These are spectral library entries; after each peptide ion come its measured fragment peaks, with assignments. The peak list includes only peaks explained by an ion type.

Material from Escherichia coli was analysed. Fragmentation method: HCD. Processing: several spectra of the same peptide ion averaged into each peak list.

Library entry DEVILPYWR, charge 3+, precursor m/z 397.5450
84.04   41 imm(E-H2O)
86.10   1000 imm(L/I)
88.04   20 a(1)
102.06   42 imm(E)
112.09   15 imm(R-NH3)
136.08   166 imm(Y)
157.11   12 y(1)-H2O
158.09   59 y(1)-NH3
159.09   73 imm(W)
175.12   229 y(1)
185.16   104 int VI-CO
199.18   90 int IL-CO
201.12   13 int EV-CO
213.16   67 int VI
217.08   186 a(2)
227.18   63 int IL
229.12   22 int EV
233.13   71 int PY-CO
245.08   760 b(2)
261.12   46 int PY
311.16   43 y(4)++
316.15   57 a(3)
322.16   16 int YW-CO
326.13   16 b(3)-H2O
344.15   605 b(3)
344.17   98 y(2)-NH3
350.15   13 int YW
361.20   326 y(2)
457.23   127 b(4)
507.24   14 y(3)-NH3
524.26   358 y(3)
604.29   46 y(4)-NH3
621.31   577 y(4)
734.40   47 y(5)
Match probability: 99%

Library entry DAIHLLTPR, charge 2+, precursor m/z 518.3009
110.07   1000 imm(H)
112.09   40 imm(R-NH3)
157.13   94 int AI-CO
158.09   55 y(1)-NH3
159.08   159 a(2)
171.11   148 int TP-CO
175.12   285 y(1)
185.13   44 int AI
187.07   178 b(2)
187.14   112 int LT-CO
197.13   46 int LT-H2O
199.11   22 int TP
215.14   65 int LT
235.14   72 y(4)-NH3++
255.15   187 y(2)-NH3
272.17   161 y(2)
300.16   34 b(3)
322.19   50 int AIH
356.19   40 y(3)-NH3
368.73   832 y(6)++
373.22   174 y(3)
409.22   96 a(4)
425.27   110 y(7)++
437.21   305 b(4)
460.79   50 y(8)++
465.28   31 int HLLT
468.29   74 y(4)-H2O
486.30   653 y(4)
522.30   51 a(5)
550.30   125 b(5)
599.39   934 y(5)
663.39   46 b(6)
719.42   27 y(6)-NH3
736.45   680 y(6)
746.43   31 b(7)-H2O
Match probability: 99%

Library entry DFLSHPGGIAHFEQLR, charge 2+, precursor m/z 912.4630
175.12   103 y(1)
197.10   46 int SH-CO
201.12   14 int LS
207.09   13 int SH-H2O
212.10   48 int PGG
225.10   53 int SH
235.11   69 a(2)
261.16   16 int FL
263.10   112 b(2)
288.20   17 y(2)
299.17   23 int GGIA
325.19   45 int PGGI
371.19   67 int EQL
376.18   60 b(3)
416.26   49 y(3)
445.21   19 b(4)-H2O
463.22   28 b(4)
545.31   26 y(4)
572.28   160 a(5)
582.26   158 b(5)-H2O
600.28   128 b(5)
612.83   184 y(11)++
672.35   56 y(12)-H2O++
681.36   76 y(12)++
692.37   47 y(5)
697.33   13 b(6)
724.87   61 y(13)++
781.42   42 y(14)++
829.43   59 y(6)
830.43   22 y(6) isotope
854.95   63 y(15)++
900.47   99 y(7)
903.45   54 parent-H2O++
903.95   75 parent-NH3++
995.49   17 b(10)
1070.57   53 y(9)
1127.60   117 y(10)
1207.63   46 y(11)-NH3
1208.61   18 y(11)-NH3 isotope
1224.65   1000 y(11)
1361.70   60 y(12)
1448.73   29 y(13)
Match probability: 99%

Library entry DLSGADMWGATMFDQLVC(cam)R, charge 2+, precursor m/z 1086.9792
159.09   61 imm(W)
175.12   123 y(1)
201.12   145 a(2)
216.10   56 int SGA
229.12   113 b(2)
242.15   28 int QL
298.14   21 b(3)-H2O
316.15   62 b(3)
329.18   19 int LSGA
331.12   257 int SGAD
335.15   208 y(2)
355.16   60 b(4)-H2O
357.18   26 int DQL
373.17   28 b(4)
416.21   37 y(3)-H2O
426.20   35 b(5)-H2O
433.15   27 int DMW
434.22   140 y(3)
444.21   83 b(5)
541.23   76 b(6)-H2O
547.30   87 y(4)
658.34   36 y(5)-NH3
662.28   24 a(7)
672.26   59 b(7)-H2O
675.36   304 y(5)
690.28   114 b(7)
790.39   155 y(6)
858.34   36 b(8)-H2O
876.35   83 b(8)
933.37   49 b(9)
937.45   234 y(7)
1004.41   27 b(10)
1068.49   221 y(8)
1169.54   385 y(9)
1240.58   207 y(10)
1279.60   58 y(11)-H2O
1297.60   1000 y(11)
1465.67   25 y(12)-H2O
1466.67   33 y(12)-NH3
1483.68   491 y(12)
1614.72   130 y(13)
1729.75   139 y(14)
Match probability: 99%